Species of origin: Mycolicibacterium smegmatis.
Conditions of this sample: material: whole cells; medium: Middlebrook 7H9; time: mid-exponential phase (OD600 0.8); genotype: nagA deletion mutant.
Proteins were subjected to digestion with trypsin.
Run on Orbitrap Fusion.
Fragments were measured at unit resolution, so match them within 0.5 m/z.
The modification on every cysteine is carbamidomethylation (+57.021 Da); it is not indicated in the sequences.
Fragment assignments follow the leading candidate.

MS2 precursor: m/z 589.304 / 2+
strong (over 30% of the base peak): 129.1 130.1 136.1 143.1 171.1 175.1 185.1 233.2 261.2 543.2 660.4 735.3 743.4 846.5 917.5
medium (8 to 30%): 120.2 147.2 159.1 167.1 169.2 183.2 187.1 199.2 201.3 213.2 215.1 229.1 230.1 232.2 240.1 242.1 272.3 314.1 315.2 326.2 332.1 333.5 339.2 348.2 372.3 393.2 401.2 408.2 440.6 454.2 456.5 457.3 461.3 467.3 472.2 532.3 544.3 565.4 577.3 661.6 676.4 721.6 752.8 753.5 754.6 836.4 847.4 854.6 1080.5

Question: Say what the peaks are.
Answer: 147.2 [y1] | 348.2 [y4] | 461.3 [y5] | 532.3 [y6] | 660.4 [y8] | 846.5 [y9] | 917.5 [y10] | 1080.5 [y11] | 261.2 [b2] | 332.1 [b3] | 129.1 [y1-H2O] | 314.1 [b3-H2O] | 233.2 [a2] | 136.1 [Y immonium] | 159.1 [W immonium] | 661.6 [y8 M+1] | 847.4 [y9 M+1]

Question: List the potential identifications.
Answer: PYAWGAALGGSK
Assignment confidence: secure, 99%

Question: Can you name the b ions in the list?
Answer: b2 and b3.

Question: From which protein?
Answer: L-lactate 2-monooxygenase (MSMEI_3870, I7FNP4), residues 346 to 357.